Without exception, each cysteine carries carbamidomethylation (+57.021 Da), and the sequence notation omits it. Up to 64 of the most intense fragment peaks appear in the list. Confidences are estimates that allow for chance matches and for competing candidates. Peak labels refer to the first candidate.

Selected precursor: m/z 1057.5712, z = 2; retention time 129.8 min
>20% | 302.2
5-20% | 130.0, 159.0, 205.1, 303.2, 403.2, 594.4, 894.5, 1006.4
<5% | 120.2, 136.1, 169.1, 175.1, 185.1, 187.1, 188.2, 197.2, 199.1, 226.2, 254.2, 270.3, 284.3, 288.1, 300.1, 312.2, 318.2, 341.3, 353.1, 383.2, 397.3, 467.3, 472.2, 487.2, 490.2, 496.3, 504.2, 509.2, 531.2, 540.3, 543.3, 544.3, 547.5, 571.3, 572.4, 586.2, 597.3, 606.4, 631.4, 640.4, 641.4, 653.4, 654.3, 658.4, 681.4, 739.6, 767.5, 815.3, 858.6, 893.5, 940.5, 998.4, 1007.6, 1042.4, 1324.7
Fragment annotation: 302.2 y2, 403.2 y3, 504.2 y4, 318.2 b3, 472.2 b5, 571.3 b6, 658.4 b7, 300.1 b3-H2O, 397.3 b4-H2O, 640.4 b7-H2O, 893.5 b10-H2O, 543.3 a6, 205.1 y1 or b2, 159.0 W immonium
Suggested sequence: FGLPGVSGPVSLVIWTTTPW, probability 0.90
Mods: none
Calculated mass: 2113.1248 Da
Mass error: +1.4 ppm
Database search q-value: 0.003
Specificity: one end was not made by the enzyme

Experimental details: The sample is from Salmonella phage SPN3US. Conditions of this sample: material: cells; medium: M9CA medium with glucose. Proteins were cut into peptides with trypsin. The instrument in this experiment was Orbitrap Fusion Lumos. Low-resolution MS/MS; allow 0.5 m/z on fragment masses.